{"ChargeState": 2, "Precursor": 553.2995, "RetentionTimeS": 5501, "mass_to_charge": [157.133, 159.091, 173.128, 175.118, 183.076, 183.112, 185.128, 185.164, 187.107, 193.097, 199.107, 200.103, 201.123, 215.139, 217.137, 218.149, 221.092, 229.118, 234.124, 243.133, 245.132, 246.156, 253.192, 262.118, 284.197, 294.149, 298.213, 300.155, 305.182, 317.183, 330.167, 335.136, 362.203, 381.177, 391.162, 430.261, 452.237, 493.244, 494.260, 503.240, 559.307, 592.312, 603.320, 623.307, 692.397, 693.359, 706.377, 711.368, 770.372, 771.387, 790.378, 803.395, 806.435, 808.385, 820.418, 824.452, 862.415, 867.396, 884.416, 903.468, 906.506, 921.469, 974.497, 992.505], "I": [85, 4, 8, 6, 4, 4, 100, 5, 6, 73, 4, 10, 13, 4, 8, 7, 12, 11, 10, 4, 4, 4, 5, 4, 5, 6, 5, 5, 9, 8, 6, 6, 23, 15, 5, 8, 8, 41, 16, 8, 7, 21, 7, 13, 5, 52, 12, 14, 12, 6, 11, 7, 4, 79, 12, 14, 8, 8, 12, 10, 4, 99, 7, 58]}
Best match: IALDTVMGSAK [very strong, 99%]
Molecular formula: C47H84N12O16S; Precursor error: -0.4 ppm; Share of listed intensity explained: 61%; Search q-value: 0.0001; From protein: Pyrroline-5-carboxylate reductase (proC, O66553); Taxon: Aquifex aeolicus; Residues the ladder does not order: A10-K11
Explained peaks: {"y2": 218.149, "y3": 305.182, "y4": 362.203, "y5": 493.244, "y6": 592.312, "y7": 693.359, "y8": 808.385, "y9": 921.469, "y10": 992.505, "b2": 185.128, "b3": 298.213, "y2-NH3": 201.123, "y8-H2O": 790.378, "y9-H2O++": 452.237, "y10-H2O": 974.497, "a2": 157.133, "internal LD": 229.118, "internal ALD": 300.155, "internal LDT": 330.167}
Another precursor seems to contribute: GYNFELSM[Oxidation]K/2 at m/z 552.75, with b2 221.092, y2 294.149, b3 335.136, y3 381.177, y5 623.307, y6 770.372, y7 884.416

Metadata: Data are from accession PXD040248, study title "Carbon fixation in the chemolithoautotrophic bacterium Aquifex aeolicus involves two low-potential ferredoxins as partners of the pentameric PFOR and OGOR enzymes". Sampled organism(s): Aquifex aeolicus. Sample details: strain: VF5; material: cells; medium: SME mineral medium with thiosulfate under H2/CO2; time: late exponential phase; extract: total protein extract (5% SDS), S-Trap digestion. Protein digestion was performed with trypsin. MS/MS on Q Exactive, fragmentation by HCD.